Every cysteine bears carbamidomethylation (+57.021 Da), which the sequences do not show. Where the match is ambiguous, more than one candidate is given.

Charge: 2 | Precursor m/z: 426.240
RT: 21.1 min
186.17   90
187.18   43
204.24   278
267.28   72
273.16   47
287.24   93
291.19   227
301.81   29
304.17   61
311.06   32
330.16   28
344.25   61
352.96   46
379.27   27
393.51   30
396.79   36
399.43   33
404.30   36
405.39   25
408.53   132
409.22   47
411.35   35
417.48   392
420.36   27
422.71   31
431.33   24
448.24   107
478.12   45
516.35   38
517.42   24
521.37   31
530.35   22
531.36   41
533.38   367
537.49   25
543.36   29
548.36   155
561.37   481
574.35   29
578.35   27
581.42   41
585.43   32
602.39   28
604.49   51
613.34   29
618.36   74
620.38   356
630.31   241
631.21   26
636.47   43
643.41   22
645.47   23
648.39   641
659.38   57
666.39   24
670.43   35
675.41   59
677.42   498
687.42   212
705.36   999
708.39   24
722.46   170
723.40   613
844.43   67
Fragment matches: {"186.17": "y2-H2O", "204.24": "y2", "273.16": "y3-H2O", "287.24": "b2-NH3", "291.19": "y3", "304.17": "b2", "344.25": "b3-NH3", "404.30": "y4", "417.48": "p-H2O^2", "431.33": "b4-NH3", "448.24": "b4", "530.35": "y6-H2O", "543.36": "b5-H2O", "548.36": "y6", "561.37": "b5", "630.31": "b6-H2O", "631.21": "b6-H2O 13C", "648.39": "b6", "687.42": "b7-H2O or y7-NH3", "705.36": "b7"}
Top candidate: FRGSLSGK
Certainty: very high
Also possible: n/a
Modified residues: none
Molecular formula: C37H62N12O11
Bonds covered: 5 of 7
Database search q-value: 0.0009
Observed mass: 850.465 Da

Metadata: Conditions of this sample: run type: fraction series; organism: Candidatus Nanohaloarchaeum antarcticus with Halorubrum lacusprofundi (enrichment co-culture); material: cells (whole cell protein extract); extract: SDS-PAGE gel slice, in-gel trypsin digest; fraction: gel slice 95-175 kDa. Protein cleavage by trypsin. Analysis was carried out on Orbitrap Fusion Lumos. MS2 resolution: low (0.5 m/z tolerance).